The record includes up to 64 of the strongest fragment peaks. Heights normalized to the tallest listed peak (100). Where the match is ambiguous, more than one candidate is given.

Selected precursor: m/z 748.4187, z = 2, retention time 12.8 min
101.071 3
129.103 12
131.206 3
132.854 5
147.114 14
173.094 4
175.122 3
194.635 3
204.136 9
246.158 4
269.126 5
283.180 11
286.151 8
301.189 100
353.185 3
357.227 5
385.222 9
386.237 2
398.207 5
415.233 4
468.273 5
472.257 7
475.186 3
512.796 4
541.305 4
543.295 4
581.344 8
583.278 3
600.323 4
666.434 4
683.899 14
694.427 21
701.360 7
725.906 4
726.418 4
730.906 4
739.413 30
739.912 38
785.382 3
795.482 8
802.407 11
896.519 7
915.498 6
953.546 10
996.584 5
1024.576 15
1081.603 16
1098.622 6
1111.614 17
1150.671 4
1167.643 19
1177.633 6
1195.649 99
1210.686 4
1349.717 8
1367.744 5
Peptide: ERVPVITTGAGNPGK, probability 99%
Modifications: none
Bonds covered: 13 of 14
Protein: Probable nitronate monooxygenase (DEACI_0862, A0A8S0W9N1)
Position in protein: 96-110
Protein's organism: Acididesulfobacillus acetoxydans
Neutral mass: 1494.823 Da
Stretches of unproven order: P4-V5
Interpreted peaks: 301.189 (y(3)) | 1195.649 (b(12)) | 739.912 (precursor-NH3++) | 739.413 (precursor-H2O++) | 694.427 (b(6)) | 1111.614 (y(12)) | 1081.603 (b(11)) | 1024.576 (b(10)) | 147.114 (y(1)) | 683.899 (y(14)++) | 129.103 (y(1)-H2O) | 802.407 (y(9)) | 283.180 (y(3)-H2O) | 953.546 (b(9)) | 204.136 (y(2)) | 385.222 (b(3)) | 795.482 (b(7)) | 1349.717 (b(14)) | 286.151 (b(2)) | 581.344 (b(5)) | 701.360 (y(8)) | 896.519 (b(8)) | 472.257 (y(5)) | 915.498 (y(10)) | 1177.633 (b(12)-H2O) | 996.584 (a(10)) | 269.126 (b(2)-NH3) | 468.273 (b(9)-H2O++) | 398.207 (y(4)-NH3) | 357.227 (a(3)) | 543.295 (y(6)) | 415.233 (y(4)) | 512.796 (b(10)++) | 666.434 (a(6)) | 600.323 (y(7)) | 1210.686 (y(13)) | 541.305 (b(11)++) | 583.278 (y(7)-NH3) | 785.382 (y(9)-NH3)

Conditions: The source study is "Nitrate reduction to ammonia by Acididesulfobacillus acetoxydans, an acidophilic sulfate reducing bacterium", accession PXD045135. The specimen is from Acididesulfobacillus acetoxydans. Sample details: strain: DSM 29876; material: cells; medium: anoxic basal medium with glycerol and yeast extract; time: mid-exponential phase; treatment: sulfate as electron acceptor (20 mM sulfate). Protein digestion was performed with trypsin. The fragmentation method was HCD, and the measurements were made on Orbitrap Exploris 480.